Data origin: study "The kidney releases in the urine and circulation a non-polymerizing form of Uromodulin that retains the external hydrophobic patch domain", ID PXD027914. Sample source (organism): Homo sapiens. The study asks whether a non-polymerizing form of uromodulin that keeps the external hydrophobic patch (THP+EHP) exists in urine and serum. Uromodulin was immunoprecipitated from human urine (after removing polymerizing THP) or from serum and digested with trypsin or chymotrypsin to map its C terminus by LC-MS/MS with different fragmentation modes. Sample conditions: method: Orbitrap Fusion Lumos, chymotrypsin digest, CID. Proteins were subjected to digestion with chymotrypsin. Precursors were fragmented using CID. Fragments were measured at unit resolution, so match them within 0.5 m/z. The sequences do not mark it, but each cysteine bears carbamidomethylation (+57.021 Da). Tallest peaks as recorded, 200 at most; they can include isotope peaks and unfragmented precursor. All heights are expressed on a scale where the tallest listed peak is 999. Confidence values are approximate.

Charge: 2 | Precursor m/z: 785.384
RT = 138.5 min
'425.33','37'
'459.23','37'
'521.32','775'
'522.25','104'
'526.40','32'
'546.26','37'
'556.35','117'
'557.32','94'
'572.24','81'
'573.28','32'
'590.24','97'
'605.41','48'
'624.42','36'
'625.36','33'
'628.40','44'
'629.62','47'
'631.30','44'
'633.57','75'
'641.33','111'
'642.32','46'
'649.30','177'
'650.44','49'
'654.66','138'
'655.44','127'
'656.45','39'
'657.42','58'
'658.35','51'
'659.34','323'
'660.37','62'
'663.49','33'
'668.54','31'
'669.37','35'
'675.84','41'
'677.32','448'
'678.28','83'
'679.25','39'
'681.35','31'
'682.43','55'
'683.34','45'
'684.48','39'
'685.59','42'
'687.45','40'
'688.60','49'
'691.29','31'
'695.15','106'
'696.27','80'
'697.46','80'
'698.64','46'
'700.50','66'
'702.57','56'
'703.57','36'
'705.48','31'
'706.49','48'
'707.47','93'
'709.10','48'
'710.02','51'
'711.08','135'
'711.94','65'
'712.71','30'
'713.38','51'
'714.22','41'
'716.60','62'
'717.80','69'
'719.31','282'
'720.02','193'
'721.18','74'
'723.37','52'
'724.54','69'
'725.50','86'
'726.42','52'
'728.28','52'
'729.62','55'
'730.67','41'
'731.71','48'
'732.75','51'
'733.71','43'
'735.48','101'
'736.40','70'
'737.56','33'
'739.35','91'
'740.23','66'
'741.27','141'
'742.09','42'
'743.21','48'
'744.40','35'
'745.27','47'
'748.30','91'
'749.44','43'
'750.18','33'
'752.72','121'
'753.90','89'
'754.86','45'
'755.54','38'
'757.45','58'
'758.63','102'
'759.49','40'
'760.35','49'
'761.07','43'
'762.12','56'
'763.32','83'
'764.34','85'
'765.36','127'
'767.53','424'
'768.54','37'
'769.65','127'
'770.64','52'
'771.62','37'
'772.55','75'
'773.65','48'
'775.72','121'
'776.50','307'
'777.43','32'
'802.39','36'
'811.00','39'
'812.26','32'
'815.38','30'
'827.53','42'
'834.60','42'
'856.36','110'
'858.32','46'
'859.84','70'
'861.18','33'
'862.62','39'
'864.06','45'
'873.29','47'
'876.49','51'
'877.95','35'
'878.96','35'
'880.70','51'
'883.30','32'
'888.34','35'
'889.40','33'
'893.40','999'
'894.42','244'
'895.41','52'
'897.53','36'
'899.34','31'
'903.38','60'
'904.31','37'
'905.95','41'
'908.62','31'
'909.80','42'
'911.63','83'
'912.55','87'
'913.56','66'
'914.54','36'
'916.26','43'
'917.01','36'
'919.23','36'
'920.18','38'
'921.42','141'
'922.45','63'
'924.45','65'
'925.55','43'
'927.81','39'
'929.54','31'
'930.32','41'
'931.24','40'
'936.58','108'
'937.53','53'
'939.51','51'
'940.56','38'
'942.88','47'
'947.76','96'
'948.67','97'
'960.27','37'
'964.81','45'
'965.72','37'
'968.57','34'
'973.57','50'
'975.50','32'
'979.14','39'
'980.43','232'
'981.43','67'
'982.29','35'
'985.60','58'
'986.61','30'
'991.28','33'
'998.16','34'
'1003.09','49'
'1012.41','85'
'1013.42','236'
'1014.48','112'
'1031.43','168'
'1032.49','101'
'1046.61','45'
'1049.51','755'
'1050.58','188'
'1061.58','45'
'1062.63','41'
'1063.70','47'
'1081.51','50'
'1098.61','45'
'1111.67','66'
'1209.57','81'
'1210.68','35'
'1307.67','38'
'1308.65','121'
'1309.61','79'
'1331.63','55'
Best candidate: IFN(deam)LTSPFQPGQGY (90%)
PTMs: deamidation on N3 | Calculated monoisotopic mass: 1568.7511 Da | Intensity explained: 33% | Cleavages seen: 6 of 13 | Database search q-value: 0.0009 | Protein: FRAS1-related extracellular matrix protein 2 (FREM2, Q5SZK8) | Position in protein: 356-369 | Residues whose order the peaks leave open: I1-L4, P7-F8, P10-Q12, G13-Y14
Annotated peaks:
y5: 521.32
y6: 649.30
y8: 893.40
y9: 980.43
y10: 1081.51
b5: 590.24
b6: 677.32
b8: 921.42
b9: 1049.51
b12: 1331.63
b5-H2O: 572.24
b6-H2O: 659.34
b9-H2O: 1031.43
p-H2O^2: 776.50
y5 isotope: 522.25
y6 isotope: 650.44
b6 isotope: 678.28
y8 isotope: 894.42
b8 isotope: 922.45
y9 isotope: 981.43
b9 isotope: 1050.58